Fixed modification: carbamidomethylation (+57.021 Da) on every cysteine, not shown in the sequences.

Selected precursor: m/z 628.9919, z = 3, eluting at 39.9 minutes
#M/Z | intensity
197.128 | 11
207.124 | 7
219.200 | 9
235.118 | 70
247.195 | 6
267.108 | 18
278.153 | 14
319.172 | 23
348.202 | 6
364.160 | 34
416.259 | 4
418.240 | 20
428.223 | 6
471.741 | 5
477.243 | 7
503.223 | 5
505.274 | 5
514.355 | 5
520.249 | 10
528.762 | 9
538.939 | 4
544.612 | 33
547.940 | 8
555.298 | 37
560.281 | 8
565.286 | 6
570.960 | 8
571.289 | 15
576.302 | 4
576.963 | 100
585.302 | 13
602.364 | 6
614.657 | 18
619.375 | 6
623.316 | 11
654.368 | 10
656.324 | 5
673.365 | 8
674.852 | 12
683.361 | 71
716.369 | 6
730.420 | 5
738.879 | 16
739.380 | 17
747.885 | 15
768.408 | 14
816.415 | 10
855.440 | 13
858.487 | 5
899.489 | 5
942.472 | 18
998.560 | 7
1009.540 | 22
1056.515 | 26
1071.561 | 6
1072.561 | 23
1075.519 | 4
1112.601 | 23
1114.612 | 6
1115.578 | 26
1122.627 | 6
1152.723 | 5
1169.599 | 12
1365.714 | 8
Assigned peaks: 197.128 is int PV, 207.124 is int PH-CO, 235.118 is int PH, 267.108 is int HE, 278.153 is y5++, 319.172 is y3, 364.160 is int PHE, 418.240 is y4, 428.223 is y8++, 471.741 is y9++, 520.249 is b4, 528.762 is y10++, 544.612 is y15+++, 555.298 is y5, 560.281 is int PHEPV, 576.302 is y11-H2O++, 576.963 is y16+++, 585.302 is y11++, 623.316 is precursor-NH3+++, 654.368 is y6, 673.365 is int PHEPVI, 674.852 is y13-NH3++, 683.361 is y13++, 716.369 is b6, 738.879 is y14-H2O++, 739.380 is y14-H2O++ isotope, 747.885 is y14++, 768.408 is y7, 816.415 is y15++, 855.440 is y8, 942.472 is y9, 1056.515 is y10, 1169.599 is y11, 1365.714 is y13
Top candidate: (+43.01)-IPHEPVINSSNVHVGSR
Match probability: 99%
Modifications: carbamylation on the N-terminus; Chemical formula: C80H129N27O26; Mass error: -3.4 ppm; Bonds covered: 13 of 16; Observed mass: 1883.954 Da; Residues the ladder does not order: P5-V6, G15-R17

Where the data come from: The sample under study is from Homo sapiens. Sample conditions: strain: BT-474; material: cultured breast cancer cells; extract: full proteome, hydrophilic strong anion exchange fractionation; fraction: 4. The protease here was trypsin. Ions fragmented via HCD.